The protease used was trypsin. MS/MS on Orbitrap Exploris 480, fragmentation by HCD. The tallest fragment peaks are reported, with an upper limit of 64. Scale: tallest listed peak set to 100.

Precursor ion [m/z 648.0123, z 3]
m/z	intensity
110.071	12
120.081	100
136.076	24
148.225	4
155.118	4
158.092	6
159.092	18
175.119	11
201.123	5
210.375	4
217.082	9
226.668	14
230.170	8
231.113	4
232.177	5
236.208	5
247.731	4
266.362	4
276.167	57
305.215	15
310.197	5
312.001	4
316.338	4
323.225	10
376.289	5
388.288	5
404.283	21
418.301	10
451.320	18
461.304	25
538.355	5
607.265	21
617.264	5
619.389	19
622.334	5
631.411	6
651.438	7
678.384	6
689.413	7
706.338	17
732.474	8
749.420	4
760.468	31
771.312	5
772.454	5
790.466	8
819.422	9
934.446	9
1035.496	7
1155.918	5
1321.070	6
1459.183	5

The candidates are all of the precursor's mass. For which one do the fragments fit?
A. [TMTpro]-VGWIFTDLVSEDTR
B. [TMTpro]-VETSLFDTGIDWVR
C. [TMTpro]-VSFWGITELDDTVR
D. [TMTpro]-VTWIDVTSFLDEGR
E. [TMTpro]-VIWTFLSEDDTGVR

(A)

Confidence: 99%
Fragment ions:
120.081,imm F
276.167,y(2)
760.468,b(4)
461.304,b(2)
404.283,b(1)
607.265,y(5)
619.389,a(3)
159.092,imm W
706.338,y(6)
305.215,cleaved tag
175.119,y(1)
934.446,y(8)
217.082,int TD
819.422,y(7)
732.474,a(4)
1035.496,y(9)
158.092,y(1)-17
376.289,a(1)